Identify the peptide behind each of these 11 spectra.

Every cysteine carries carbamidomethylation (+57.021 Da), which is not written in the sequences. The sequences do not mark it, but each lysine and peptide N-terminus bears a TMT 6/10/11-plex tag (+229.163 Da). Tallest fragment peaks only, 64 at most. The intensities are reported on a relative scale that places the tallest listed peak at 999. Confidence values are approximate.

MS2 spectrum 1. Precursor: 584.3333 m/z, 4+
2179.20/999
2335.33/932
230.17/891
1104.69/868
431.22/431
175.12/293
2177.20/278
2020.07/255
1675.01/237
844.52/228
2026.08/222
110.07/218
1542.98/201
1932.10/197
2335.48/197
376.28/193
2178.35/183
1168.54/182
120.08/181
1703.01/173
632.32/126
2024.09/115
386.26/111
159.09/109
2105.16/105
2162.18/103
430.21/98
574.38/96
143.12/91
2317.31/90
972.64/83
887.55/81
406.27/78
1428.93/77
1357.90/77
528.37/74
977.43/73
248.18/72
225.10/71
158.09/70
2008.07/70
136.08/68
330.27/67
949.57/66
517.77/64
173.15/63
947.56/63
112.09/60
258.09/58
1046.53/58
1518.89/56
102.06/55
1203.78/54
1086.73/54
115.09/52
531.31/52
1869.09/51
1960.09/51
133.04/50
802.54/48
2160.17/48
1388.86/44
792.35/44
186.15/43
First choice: GKWGIKANCPCISR [0.90]
Interpreted peaks: immonium R-NH3 (112.09); immonium C(cam) (133.04); y1-NH3 (158.09); immonium W (159.09); y1 (175.12); tag ion (230.17); y5 (632.32); y6 (792.35); a3 (802.54); b4 (887.55); y8 (977.43); b6 (1357.90); b7 (1428.93); b8 (1542.98); a9 (1675.01); b9 (1703.01); a11 (1932.10); b11 (1960.09)

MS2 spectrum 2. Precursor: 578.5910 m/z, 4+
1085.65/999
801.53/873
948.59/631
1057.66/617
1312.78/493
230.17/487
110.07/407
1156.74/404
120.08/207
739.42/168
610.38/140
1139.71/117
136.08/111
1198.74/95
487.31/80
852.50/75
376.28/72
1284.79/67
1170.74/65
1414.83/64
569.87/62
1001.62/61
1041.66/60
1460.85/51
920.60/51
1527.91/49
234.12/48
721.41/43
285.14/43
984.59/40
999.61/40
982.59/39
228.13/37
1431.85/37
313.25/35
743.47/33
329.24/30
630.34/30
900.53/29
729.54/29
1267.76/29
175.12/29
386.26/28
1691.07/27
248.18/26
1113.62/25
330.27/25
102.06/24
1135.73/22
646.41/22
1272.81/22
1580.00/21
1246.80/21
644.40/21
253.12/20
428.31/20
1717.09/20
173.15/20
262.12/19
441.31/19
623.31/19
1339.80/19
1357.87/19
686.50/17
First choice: VKDFHINFLEKYA [0.99]
Interpreted peaks: immonium E (102.06); immonium H (110.07); immonium F (120.08); immonium Y (136.08); internal IN (228.13); tag ion (230.17); internal NF-CO (234.12); y2 (253.12); internal NF (262.12); internal FH (285.14); b1 (329.24); internal EK (487.31); y3 (610.38); b2 (686.50); y4-H2O (721.41); y4 (739.42); b3 (801.53); y5 (852.50); a4 (920.60); b4 (948.59); a5 (1057.66); b5 (1085.65); y7 (1113.62); a6 (1170.74); b6 (1198.74); a7 (1284.79); b7 (1312.78)

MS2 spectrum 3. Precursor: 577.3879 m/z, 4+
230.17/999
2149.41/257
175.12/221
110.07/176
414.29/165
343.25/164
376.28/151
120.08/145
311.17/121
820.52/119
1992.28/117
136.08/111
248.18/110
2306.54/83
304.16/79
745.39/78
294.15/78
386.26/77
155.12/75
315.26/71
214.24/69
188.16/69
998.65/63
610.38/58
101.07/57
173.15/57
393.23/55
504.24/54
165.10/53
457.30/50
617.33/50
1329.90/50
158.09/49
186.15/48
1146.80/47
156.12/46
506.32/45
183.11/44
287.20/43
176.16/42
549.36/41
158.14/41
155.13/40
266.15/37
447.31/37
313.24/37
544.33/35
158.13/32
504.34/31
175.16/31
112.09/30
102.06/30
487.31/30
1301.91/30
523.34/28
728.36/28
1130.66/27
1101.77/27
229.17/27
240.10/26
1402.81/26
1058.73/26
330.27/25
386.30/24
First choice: KKNAKPLSFK [0.90]
Interpreted peaks: immonium F (120.08); tag ion (230.17); y1 (376.28); y2-NH3 (506.32); y2 (523.34); y3 (610.38); y5 (820.52); b3 (1058.73); precursor (2306.54)

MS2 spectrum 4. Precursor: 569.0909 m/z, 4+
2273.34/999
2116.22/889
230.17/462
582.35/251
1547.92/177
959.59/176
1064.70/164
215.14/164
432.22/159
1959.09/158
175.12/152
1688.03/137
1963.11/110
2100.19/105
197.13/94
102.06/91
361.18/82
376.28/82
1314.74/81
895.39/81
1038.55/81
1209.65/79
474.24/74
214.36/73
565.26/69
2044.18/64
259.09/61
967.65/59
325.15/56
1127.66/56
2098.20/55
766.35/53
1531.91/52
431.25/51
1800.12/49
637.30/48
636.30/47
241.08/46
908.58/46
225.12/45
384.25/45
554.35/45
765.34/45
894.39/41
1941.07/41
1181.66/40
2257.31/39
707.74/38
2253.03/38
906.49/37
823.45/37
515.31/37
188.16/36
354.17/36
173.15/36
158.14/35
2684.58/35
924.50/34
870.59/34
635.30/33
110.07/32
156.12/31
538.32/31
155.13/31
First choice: EDQYSKPPHKK [0.90]
Interpreted peaks: immonium E (102.06); immonium H (110.07); tag ion (230.17); y1 (376.28); b2 (474.24); y3 (870.59); y4 (967.65); y5 (1064.70); a6 (1181.66); b6 (1209.65); y9 (1800.12); precursor (2273.34)

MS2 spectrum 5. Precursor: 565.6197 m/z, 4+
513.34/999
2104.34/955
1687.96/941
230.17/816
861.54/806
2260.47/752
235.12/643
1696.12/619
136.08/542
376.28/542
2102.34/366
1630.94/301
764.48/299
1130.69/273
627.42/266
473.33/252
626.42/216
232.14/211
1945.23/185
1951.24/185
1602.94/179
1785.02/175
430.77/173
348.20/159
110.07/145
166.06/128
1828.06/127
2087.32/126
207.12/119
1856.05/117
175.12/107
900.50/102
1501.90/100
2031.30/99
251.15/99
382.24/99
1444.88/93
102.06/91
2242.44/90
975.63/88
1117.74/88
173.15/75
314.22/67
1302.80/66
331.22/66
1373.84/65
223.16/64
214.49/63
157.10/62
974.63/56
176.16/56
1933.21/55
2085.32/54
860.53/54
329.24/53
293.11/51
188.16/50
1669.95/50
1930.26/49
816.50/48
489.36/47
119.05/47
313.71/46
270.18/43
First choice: TLNNKLSLSKPK [0.90]
Interpreted peaks: tag ion (230.17); b1 (331.22); y1 (376.28); y2 (473.33); y6 (1117.74)

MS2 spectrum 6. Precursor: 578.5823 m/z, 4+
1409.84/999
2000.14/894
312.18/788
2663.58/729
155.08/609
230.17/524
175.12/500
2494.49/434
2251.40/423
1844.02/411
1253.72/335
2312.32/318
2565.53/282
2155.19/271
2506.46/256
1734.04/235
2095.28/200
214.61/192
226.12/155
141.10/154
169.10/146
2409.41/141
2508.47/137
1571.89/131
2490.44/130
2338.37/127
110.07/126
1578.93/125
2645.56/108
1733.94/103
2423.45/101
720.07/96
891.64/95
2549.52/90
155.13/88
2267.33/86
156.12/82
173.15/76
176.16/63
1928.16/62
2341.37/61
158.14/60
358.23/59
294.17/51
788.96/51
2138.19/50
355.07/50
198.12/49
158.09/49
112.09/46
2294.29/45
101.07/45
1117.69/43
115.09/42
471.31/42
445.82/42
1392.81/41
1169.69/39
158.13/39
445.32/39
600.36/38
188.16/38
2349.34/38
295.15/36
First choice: QLEEQKKQGQDHR [0.90]
Interpreted peaks: immonium Q (101.07); immonium H (110.07); immonium R-NH3 (112.09); y1-NH3 (158.09); y1 (175.12); tag ion (230.17); y2-H2O (294.17); y2-NH3 (295.15); y2 (312.18); b1 (358.23); b2 (471.31); b3 (600.36); b11 (2000.14)

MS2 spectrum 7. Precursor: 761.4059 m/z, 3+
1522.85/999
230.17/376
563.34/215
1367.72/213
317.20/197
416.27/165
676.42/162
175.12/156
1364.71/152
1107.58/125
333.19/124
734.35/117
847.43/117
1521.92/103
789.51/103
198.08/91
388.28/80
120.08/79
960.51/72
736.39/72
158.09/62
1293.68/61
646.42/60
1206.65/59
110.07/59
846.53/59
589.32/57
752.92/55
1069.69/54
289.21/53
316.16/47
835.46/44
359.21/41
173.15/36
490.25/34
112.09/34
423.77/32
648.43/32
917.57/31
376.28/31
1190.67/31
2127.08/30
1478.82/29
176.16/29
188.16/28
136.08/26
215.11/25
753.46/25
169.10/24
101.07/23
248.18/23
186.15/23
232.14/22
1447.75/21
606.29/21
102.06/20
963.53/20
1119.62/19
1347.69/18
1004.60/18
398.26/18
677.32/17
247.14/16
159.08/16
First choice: EMVFVAEQGVMADKNR [0.90]
Interpreted peaks: immonium Q (101.07); immonium E (102.06); immonium R-NH3 (112.09); immonium F (120.08); y1-NH3 (158.09); y1 (175.12); tag ion (230.17); b1 (359.21); b2 (490.25); b3 (589.32); y3 (646.42); b4 (736.39); b5 (835.46); y6 (963.53); y8 (1119.62); y11 (1447.75)

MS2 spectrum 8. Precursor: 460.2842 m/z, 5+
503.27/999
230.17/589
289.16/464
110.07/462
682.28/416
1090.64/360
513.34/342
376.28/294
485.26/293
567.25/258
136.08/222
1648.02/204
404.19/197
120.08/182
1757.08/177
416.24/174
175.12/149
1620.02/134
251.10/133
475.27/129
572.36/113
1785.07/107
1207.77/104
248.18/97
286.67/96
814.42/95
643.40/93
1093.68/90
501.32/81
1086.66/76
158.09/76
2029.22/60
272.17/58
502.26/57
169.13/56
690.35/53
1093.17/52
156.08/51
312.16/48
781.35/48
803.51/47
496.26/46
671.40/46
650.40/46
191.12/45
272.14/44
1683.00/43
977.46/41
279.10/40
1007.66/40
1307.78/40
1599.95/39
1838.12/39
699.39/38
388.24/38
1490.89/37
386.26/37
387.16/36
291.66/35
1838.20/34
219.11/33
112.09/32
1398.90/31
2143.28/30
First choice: MKLGSDISKHHK [0.90]
Interpreted peaks: immonium H (110.07); tag ion (230.17); y1 (376.28); y2 (513.34); y3 (650.40); y4 (1007.66); b6 (1090.64); y6 (1207.77); a9 (1620.02); b9 (1648.02); a10 (1757.08); b10 (1785.07)

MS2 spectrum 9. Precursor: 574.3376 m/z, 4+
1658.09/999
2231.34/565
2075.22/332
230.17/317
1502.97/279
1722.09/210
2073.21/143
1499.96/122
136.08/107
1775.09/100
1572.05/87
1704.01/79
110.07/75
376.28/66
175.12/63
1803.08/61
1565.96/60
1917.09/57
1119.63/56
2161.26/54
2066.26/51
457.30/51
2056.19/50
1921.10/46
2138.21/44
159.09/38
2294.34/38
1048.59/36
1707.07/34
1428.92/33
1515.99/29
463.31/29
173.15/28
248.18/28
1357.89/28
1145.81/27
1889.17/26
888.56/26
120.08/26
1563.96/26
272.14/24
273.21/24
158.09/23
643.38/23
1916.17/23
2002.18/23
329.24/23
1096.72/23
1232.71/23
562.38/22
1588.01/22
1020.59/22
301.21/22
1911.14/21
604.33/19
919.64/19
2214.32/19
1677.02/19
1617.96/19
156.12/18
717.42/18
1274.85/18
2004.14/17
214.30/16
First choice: EKTACAINKVLM[+15.9949]GR [0.90]
Interpreted peaks: y1-NH3 (158.09); y1 (175.12); tag ion (230.17); b4 (888.56); a5 (1020.59); b5 (1048.59); b6 (1119.63); b7 (1232.71); b9 (1704.01); a10 (1775.09); b10 (1803.08); b11 (1916.17); precursor (2294.34)

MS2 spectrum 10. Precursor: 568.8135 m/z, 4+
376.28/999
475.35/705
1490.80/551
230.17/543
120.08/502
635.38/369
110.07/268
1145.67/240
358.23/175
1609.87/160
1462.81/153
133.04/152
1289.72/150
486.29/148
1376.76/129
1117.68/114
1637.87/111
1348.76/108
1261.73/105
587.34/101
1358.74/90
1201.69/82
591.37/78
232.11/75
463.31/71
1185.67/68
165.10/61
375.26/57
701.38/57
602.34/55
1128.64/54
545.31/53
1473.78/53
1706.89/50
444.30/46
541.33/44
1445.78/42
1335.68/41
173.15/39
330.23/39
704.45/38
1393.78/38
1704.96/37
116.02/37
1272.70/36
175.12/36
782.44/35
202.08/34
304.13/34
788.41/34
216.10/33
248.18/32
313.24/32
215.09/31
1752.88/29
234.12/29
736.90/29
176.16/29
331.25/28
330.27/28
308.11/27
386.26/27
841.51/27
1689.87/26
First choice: QQTNSKGSSNFCVK [0.99]
Interpreted peaks: immonium F (120.08); immonium C(cam) (133.04); internal NS (202.08); internal TN (216.10); tag ion (230.17); internal FC (308.11); a1 (330.23); b1 (358.23); y1 (376.28); y2 (475.35); b2 (486.29); b3 (587.34); y3 (635.38); b4 (701.38); b10-H2O^2 (736.90); y4 (782.44); b5 (788.41); a6 (1117.68); b6-NH3 (1128.64); b6 (1145.67); b7-NH3 (1185.67); a8 (1261.73); b8-NH3 (1272.70); b8 (1289.72); a9 (1348.76); b9-H2O (1358.74); b9 (1376.76); a10 (1462.81); b10-NH3 (1473.78); b10 (1490.80); a11 (1609.87); b11 (1637.87)

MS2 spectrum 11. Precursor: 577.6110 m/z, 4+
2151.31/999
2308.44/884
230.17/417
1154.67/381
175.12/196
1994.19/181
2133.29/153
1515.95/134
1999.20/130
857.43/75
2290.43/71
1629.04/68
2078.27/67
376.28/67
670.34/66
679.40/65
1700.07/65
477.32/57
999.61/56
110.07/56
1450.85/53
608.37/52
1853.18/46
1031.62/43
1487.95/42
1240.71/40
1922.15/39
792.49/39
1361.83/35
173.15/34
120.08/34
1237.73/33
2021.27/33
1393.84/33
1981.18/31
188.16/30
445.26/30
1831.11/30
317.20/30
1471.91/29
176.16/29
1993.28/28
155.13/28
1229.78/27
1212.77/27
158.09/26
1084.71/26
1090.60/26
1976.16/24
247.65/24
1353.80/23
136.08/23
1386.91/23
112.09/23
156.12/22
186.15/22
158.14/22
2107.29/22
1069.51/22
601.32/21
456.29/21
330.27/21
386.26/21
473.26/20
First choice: SQLKNKELAMTK [0.90]
Interpreted peaks: tag ion (230.17); b1 (317.20); y1 (376.28); b2 (445.26); y2 (477.32); y3 (608.37); y4 (679.40); y5 (792.49); b6 (1386.91); a7 (1487.95); b7 (1515.95); b8 (1629.04); b9 (1700.07); b10 (1831.11)

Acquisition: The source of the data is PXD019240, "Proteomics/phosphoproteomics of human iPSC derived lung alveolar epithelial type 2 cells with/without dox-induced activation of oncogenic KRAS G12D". Derived from Homo sapiens. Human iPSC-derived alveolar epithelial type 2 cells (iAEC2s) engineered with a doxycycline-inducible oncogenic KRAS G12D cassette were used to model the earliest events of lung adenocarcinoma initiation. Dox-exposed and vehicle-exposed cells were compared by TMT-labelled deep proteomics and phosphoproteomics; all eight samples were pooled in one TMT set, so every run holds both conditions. Proteolysis was carried out with trypsin. Tandem mass spectra were obtained on Q Exactive HF-X. Note that fragments of known charge are reported as if singly charged.